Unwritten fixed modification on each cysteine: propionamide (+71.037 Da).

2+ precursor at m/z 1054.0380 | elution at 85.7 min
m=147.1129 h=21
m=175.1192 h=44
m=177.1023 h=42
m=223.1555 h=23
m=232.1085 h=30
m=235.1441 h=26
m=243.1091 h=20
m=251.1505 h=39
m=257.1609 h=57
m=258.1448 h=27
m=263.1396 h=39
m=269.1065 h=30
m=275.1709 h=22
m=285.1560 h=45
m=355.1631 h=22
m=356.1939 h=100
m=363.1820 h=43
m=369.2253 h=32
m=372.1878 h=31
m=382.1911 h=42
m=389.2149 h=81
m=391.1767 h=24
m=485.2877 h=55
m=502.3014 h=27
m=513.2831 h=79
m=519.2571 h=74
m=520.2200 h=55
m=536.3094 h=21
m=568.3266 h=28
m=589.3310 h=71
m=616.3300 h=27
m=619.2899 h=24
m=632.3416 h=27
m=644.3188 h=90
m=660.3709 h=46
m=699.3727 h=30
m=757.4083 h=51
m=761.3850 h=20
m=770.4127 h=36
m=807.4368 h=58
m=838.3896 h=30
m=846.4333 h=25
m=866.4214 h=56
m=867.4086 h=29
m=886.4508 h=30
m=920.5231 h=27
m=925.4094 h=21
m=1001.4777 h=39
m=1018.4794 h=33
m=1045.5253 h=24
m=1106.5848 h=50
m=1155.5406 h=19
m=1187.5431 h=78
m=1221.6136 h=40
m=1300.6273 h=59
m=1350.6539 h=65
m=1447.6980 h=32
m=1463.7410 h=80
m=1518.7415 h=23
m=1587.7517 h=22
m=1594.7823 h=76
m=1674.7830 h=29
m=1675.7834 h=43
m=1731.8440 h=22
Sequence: YVLHMIEDGEIFASINQK
Confidence in the match: confident
Formula: C95H147N23O29S; Calculated monoisotopic mass: 2106.0456 Da; Mass error: +7.5 ppm; Source protein: COP9 signalosome complex subunit 3 (COPS3, Q9UNS2); Neutral mass: 2106.061 Da; Residues the ladder does not order: Y1-V2, G9-E10
Fragment assignments:
356.1939: int. INQ
644.3188: b5
389.2149: y3
1463.7410: y13
513.2831: b4
1187.5431: b10
1594.7823: y14
589.3310: y5
1350.6539: y12
1300.6273: b11
807.4368: y7
257.1609: y2-H2O
866.4214: y15²⁺
485.2877: a4
757.4083: b6
1106.5848: y10
660.3709: y6
382.1911: int. LHM
1221.6136: y11
251.1505: int. LH
263.1396: b2
1001.4777: b8
1447.6980: b12
372.1878: y3-NH3
886.4508: b7
269.1065: int. HM
258.1448: y2-NH3
502.3014: y4
920.5231: y8
616.3300: a5
235.1441: a2
1045.5253: prec-NH3²⁺
1518.7415: b13
223.1555: int. LH-CO
275.1709: y2
1587.7517: b14-H2O
1731.8440: y15
147.1129: y1
243.1091: int. NQ

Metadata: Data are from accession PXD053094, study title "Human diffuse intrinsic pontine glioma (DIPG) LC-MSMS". Biological source: Homo sapiens. Protein cleavage by trypsin. Precursors were fragmented using HCD; instrument: Q Exactive HF.